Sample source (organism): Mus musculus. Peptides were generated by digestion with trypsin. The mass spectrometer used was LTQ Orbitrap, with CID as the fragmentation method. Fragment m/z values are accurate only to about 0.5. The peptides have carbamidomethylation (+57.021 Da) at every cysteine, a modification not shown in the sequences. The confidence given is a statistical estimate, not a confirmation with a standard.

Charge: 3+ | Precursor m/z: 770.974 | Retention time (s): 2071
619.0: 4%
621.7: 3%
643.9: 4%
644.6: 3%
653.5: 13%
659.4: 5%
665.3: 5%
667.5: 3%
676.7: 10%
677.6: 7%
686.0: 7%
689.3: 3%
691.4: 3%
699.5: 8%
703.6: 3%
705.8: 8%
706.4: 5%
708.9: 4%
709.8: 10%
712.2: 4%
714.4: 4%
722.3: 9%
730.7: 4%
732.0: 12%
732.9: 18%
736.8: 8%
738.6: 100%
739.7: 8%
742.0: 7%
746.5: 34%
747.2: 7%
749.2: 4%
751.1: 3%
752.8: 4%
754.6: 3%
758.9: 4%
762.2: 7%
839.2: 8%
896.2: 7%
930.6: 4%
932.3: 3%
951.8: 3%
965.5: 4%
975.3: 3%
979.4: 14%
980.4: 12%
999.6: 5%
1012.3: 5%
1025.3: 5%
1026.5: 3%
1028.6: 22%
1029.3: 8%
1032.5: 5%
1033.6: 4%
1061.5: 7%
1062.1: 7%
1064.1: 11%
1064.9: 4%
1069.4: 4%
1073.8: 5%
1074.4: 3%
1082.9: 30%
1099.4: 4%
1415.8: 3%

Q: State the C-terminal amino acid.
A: Lysine [K].

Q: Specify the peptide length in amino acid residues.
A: The peptide is 20 residues long.

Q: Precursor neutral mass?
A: Computed: 2309.900 Da. Method: (m/z − 1.00728) × 3.

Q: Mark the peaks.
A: 839.2 y7 | 896.2 y8 | 1025.3 y9 | 621.7 y11^2+ | 732.0 y13^2+ | 975.3 y17^2+ | 1061.5 y19^2+ | 1012.3 b8 | 736.8 b13^2+ | 951.8 b17^2+ | 1082.9 b19^2+ | 699.5 b12-NH3^2+ or b12-H2O^2+

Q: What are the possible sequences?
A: (ac)-M(ox)DGEEKTYGGCEGPDAM(ox)YVK
Confidence in the match: probable

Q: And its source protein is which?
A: Elongin-C (Eloc, P83940), residues 1 to 20.